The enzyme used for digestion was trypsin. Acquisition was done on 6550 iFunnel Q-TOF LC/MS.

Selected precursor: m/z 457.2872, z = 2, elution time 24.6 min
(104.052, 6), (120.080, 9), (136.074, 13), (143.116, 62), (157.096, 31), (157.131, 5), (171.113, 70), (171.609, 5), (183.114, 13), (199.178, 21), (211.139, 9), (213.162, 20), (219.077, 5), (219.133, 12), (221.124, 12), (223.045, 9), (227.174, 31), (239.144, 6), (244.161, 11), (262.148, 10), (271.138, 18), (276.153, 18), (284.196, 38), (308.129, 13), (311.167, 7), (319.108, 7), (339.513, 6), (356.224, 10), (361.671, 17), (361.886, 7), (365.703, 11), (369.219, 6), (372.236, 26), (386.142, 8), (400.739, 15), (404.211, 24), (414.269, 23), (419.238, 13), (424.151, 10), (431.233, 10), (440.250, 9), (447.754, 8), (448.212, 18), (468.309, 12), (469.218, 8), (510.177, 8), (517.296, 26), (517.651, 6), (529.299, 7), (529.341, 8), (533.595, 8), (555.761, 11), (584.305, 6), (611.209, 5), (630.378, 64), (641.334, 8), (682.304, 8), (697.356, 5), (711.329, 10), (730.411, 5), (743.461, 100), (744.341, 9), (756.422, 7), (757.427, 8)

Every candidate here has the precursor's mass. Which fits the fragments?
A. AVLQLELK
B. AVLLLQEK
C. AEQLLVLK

Choice B (AVLLLQEK).

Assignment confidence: almost certain, 98%
Matched peaks: y2 (276.153), y3 (404.211), y4 (517.296), y5 (630.378), y6 (743.461), y6++ (372.236), b2 (171.113), b3 (284.196), a2 (143.116), int LL-CO (199.178), int LL (227.174)